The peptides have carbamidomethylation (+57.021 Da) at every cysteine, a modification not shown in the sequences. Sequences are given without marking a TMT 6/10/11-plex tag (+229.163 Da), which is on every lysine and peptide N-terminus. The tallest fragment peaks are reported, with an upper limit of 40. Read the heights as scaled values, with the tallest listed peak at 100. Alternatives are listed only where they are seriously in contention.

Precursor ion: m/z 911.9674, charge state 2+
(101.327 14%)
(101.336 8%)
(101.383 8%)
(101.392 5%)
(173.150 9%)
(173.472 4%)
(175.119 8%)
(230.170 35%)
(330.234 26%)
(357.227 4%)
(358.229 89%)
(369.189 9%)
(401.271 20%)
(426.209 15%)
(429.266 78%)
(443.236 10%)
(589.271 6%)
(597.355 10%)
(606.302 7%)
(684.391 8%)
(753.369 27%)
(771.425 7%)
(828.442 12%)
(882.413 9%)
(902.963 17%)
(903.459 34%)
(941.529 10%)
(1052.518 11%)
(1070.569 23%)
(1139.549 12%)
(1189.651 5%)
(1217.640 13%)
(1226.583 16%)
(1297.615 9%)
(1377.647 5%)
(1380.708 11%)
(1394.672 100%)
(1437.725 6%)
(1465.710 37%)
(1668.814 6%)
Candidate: QAPASSGIEFYGPNR [0.99]
Mods: only the fixed ones
Chemical formula: C78[13C]4H124N21[15N]O25
Monoisotopic mass: 1821.9213 Da
Intensity explained: 92%
Cleavages seen: 13 of 14
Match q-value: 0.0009
Order not shown by the fragments: P13-N14
Annotated peaks: y13 = 1394.67; b1 = 358.23; b2 = 429.27; y14 = 1465.71; whole tag = 230.17; precursor-17^2 = 903.46; y6 = 753.37; a1 = 330.23; b9 = 1070.57; a2 = 401.27; precursor-18^2 = 902.96; y11 = 1226.58; y4-17 = 426.21; b10 = 1217.64; b7 = 828.44; y10 = 1139.55; b11 = 1380.71; y9 = 1052.52; b4 = 597.36; y4 = 443.24; b8 = 941.53; y12 = 1297.62; y3-17 = 369.19; y7 = 882.41; y1 = 175.12; b5 = 684.39; y5 = 606.30; b6 = 771.43; y5-17 = 589.27; b12 = 1437.73; y13-17 = 1377.65; a10 = 1189.65

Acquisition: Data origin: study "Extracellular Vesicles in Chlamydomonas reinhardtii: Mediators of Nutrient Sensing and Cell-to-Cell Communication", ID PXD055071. Biological source: Chlamydomonas reinhardtii. Experimental condition: material: extracellular vesicles from culture medium. Enzyme: trypsin. Instrument: Orbitrap Fusion; fragmentation: HCD.